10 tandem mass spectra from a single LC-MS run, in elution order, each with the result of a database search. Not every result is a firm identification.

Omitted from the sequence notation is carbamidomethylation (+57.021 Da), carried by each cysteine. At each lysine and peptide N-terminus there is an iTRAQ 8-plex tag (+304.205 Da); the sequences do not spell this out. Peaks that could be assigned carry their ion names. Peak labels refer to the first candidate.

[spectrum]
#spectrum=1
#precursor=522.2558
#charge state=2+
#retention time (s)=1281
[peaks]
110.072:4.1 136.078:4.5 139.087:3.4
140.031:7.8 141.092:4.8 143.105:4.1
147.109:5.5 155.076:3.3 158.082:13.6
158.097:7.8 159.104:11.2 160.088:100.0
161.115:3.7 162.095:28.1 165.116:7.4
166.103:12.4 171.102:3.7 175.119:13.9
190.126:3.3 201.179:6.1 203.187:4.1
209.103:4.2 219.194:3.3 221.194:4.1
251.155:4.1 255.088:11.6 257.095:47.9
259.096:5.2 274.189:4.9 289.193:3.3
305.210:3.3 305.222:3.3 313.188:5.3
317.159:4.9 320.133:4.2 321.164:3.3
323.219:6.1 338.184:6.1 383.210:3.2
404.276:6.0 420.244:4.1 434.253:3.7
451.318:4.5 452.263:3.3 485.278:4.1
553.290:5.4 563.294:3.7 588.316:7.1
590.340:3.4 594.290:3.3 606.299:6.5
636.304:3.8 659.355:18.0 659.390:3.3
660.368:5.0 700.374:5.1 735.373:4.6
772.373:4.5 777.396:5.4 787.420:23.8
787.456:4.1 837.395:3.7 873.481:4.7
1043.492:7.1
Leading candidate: no confident match

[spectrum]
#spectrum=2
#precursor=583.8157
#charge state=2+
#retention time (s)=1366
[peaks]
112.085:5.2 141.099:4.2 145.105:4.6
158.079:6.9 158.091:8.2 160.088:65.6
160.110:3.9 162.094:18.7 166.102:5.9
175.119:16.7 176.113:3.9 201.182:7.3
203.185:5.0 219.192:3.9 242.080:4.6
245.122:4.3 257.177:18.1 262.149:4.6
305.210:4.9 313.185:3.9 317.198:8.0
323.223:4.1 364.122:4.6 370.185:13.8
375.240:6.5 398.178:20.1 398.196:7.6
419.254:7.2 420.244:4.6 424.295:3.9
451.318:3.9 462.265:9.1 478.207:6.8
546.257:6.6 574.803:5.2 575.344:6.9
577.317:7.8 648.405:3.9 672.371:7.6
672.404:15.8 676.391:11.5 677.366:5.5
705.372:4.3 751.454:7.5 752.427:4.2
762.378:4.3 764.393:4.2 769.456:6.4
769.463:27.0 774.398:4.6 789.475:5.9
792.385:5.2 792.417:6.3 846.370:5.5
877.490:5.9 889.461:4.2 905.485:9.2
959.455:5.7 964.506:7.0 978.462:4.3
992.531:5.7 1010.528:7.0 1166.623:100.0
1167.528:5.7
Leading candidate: no confident match

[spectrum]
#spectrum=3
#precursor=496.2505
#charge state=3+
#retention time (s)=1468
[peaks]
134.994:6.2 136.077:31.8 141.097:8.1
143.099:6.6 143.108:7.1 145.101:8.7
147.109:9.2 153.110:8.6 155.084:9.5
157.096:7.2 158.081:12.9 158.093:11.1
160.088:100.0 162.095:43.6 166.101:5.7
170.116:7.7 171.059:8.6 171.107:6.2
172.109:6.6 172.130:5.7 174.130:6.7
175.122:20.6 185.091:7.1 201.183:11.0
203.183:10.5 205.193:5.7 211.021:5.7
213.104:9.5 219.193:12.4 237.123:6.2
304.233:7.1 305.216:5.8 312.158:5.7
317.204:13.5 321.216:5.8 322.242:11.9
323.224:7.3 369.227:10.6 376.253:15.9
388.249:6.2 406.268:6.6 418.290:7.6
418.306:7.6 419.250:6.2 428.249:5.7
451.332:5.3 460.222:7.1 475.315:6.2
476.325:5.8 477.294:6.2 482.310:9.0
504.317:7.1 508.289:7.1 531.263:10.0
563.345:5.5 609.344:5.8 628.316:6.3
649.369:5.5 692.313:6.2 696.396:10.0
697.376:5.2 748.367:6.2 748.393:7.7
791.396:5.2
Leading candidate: none found

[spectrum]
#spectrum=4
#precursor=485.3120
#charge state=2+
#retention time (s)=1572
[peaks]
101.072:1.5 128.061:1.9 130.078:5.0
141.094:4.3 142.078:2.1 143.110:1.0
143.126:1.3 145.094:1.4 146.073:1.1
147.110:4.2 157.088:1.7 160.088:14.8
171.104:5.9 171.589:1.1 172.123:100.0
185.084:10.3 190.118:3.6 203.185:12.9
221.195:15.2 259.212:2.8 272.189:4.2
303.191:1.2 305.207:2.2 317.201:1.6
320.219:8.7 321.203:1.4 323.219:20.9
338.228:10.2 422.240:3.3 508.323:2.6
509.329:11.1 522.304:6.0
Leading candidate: not identified

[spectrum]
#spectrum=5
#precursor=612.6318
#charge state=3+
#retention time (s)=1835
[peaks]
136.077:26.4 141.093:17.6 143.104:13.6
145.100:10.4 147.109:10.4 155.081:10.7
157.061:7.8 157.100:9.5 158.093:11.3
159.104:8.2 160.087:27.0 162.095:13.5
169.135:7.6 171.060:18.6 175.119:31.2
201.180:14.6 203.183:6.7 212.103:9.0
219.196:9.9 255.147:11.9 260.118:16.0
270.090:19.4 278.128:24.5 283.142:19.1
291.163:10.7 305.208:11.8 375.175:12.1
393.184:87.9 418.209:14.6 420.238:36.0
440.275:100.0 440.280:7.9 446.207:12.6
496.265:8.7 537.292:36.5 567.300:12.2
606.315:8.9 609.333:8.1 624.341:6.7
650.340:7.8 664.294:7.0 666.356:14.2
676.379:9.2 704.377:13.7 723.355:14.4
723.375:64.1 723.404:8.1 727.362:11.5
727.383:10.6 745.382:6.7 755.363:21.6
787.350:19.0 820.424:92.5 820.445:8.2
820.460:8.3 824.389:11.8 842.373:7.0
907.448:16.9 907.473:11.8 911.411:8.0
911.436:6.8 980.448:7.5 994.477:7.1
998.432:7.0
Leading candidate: none found

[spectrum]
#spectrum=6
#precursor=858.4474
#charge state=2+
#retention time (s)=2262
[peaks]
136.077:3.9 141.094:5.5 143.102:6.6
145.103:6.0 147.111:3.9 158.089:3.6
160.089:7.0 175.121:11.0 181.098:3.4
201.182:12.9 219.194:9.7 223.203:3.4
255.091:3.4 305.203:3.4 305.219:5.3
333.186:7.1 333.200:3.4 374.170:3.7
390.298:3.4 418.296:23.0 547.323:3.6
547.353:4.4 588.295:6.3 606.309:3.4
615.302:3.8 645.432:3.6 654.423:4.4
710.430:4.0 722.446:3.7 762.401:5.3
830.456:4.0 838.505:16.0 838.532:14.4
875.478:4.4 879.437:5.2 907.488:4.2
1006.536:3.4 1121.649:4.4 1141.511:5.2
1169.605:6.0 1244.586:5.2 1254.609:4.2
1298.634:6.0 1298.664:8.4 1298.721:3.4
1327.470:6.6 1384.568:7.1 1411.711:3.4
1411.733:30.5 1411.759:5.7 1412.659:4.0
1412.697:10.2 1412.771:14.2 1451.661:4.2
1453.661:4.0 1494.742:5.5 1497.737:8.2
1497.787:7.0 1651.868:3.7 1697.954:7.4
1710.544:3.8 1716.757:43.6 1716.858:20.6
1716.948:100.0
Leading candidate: unknown

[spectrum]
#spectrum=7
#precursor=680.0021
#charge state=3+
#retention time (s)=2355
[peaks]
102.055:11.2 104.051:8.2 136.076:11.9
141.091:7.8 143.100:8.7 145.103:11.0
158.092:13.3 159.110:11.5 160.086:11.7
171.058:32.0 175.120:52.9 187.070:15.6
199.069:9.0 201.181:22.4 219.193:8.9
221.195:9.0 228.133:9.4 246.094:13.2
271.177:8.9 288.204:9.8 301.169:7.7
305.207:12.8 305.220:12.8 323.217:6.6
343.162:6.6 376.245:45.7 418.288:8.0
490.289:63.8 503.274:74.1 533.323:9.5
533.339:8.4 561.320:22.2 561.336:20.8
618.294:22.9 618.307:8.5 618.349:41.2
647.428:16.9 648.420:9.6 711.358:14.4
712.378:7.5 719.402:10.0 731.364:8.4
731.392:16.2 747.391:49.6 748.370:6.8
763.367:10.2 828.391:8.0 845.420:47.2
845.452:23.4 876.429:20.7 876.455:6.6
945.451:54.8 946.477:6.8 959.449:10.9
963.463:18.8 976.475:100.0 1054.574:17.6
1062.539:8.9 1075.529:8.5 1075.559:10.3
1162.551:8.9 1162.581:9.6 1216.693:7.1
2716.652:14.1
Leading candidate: no reliable match

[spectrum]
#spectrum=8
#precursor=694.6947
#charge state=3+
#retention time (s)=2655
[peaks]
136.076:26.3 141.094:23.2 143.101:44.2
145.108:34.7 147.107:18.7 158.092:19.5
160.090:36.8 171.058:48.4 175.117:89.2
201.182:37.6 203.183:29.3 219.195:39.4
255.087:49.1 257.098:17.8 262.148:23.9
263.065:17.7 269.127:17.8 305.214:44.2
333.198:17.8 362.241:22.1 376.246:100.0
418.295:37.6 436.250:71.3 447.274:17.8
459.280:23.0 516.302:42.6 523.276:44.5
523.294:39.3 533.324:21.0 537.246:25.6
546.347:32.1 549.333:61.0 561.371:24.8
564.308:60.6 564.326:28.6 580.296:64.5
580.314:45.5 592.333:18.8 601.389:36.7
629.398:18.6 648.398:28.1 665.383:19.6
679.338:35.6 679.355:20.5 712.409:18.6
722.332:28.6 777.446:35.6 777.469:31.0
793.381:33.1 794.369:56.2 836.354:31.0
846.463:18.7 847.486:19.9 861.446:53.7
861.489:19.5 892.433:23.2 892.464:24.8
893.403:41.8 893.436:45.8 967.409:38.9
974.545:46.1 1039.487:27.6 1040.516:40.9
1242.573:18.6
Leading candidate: no reliable match

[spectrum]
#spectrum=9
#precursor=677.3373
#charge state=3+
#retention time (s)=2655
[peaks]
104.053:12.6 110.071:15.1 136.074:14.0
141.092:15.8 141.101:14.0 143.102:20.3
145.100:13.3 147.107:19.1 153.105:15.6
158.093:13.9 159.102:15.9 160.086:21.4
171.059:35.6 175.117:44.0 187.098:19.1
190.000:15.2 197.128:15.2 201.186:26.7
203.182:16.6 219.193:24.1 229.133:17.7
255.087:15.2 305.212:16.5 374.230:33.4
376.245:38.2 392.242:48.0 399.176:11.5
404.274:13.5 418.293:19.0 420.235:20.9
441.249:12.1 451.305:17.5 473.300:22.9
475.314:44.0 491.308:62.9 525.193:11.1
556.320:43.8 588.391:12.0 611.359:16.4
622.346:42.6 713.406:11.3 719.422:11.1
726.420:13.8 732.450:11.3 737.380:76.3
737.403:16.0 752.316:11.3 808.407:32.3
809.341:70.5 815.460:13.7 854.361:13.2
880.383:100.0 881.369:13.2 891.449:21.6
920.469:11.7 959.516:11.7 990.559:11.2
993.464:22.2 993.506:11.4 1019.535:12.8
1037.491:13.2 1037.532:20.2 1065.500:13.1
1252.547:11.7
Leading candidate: none found

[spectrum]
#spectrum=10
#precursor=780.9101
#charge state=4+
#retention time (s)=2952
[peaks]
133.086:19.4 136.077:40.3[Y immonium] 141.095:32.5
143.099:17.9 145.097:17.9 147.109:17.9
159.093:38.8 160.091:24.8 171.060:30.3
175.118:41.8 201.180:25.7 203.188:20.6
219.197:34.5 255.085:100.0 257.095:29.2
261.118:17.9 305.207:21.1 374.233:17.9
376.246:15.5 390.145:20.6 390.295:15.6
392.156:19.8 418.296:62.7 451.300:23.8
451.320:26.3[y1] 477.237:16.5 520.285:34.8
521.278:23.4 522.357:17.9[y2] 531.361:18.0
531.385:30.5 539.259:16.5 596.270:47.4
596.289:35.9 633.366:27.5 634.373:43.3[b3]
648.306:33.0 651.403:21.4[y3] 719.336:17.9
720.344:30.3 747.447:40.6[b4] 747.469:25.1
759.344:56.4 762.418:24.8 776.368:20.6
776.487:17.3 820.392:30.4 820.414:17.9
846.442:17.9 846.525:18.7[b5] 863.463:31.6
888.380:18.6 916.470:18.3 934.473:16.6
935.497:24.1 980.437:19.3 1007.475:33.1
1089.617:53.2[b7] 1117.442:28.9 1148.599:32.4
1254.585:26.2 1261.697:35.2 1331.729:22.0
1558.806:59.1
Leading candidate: SELLVDQYFPLTQEELEMEAK
Confidence in the match: good, 90%

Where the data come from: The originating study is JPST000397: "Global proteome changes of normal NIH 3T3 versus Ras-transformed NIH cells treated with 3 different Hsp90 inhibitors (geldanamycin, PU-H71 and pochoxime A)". Organism(s): Mus musculus. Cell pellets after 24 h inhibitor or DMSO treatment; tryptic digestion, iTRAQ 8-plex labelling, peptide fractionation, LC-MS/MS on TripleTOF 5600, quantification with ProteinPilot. Conditions of this sample: material: cultured fibroblast cells; time: 24 h treatment; medium: DMEM with 10% fetal bovine serum; mixed in run: normal NIH-3T3 and Ras-transformed NIH-3T3 cells treated with vehicle (DMSO), geldanamycin, PU-H71 or pochoxime A. Peptides were generated by digestion with trypsin. Spectrometer: TripleTOF 5600.